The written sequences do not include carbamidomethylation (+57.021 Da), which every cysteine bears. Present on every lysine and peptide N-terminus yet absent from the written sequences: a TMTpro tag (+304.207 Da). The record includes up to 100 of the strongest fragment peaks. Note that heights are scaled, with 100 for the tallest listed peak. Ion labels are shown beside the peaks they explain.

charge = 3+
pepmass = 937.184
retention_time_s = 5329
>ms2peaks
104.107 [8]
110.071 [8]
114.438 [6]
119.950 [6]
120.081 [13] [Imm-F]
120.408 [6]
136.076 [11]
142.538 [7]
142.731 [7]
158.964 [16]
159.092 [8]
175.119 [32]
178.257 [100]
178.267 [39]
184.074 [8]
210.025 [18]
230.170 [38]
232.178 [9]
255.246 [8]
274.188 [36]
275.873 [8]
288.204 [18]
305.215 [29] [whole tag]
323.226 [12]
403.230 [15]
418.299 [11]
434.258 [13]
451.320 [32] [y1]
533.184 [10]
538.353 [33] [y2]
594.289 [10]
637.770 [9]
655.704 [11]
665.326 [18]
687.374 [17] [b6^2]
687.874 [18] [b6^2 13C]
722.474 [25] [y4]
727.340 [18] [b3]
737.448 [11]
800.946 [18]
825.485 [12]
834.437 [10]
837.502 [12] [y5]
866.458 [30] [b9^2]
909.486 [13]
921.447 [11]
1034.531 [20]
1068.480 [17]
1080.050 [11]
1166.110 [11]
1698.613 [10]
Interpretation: CFDVKDVQMLQDAISK (0.99)
Elemental formula: C105[13C]21H208N24[15N]6O36S2; Backbone bonds with an ion: 7 of 15; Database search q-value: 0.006; Protein match: Hsp90 co-chaperone Cdc37 (Cdc37, Q61081); Location: 309-324; Species: Mus musculus; Measured neutral mass: 2808.530 Da

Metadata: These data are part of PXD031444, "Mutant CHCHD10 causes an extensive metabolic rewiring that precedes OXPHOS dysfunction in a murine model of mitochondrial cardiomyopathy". Organism: Mus musculus. The digest was prepared with trypsin. How were the spectra acquired? On Orbitrap Fusion Lumos, using HCD.